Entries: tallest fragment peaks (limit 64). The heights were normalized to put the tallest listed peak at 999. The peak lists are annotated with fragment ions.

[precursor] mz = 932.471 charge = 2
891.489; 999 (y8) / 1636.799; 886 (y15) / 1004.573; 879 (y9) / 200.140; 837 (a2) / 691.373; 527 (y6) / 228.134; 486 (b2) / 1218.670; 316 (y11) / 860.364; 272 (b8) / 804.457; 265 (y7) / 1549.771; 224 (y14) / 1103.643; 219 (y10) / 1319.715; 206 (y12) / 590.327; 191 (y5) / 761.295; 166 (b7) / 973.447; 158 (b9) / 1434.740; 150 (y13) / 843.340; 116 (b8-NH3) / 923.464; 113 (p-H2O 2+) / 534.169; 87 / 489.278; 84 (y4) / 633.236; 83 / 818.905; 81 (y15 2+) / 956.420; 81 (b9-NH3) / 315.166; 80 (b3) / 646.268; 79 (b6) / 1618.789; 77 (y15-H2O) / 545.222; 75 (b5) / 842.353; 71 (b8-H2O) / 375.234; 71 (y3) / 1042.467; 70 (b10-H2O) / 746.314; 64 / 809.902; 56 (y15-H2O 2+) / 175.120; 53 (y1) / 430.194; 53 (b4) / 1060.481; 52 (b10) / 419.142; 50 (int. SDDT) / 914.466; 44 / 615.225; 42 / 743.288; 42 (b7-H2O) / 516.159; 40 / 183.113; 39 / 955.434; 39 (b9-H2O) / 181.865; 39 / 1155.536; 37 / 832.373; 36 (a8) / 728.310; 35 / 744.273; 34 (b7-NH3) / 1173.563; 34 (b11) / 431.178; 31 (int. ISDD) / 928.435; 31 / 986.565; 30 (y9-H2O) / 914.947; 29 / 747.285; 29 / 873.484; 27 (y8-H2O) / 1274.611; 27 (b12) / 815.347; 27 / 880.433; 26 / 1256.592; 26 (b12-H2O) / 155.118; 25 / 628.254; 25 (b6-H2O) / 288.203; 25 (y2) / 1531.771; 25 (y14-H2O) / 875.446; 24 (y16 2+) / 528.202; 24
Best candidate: NISDDTDVLSLTTNSLR
Chance of being right: 99%
Mods: none
Molecular formula: C76H130N22O32
Share of listed intensity explained: 92%
Cleavages seen: 16 of 16
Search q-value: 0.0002

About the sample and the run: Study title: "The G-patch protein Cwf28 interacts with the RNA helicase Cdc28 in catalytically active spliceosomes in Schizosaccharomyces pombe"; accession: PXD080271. The biological material was derived from Schizosaccharomyces pombe. The sample: strain: h- cwf28-TAP::KanMX4; genotype: Cwf28 C-terminally TAP-tagged; material: tandem affinity purification eluate from cells; treatment: bait: Cwf28-TAP; medium: YE + 5S, 32 °C; extract: tandem affinity purification, tryptic digest. The digest was prepared with trypsin. For these measurements the instrument was LTQ Orbitrap Elite and fragmentation was done by HCD.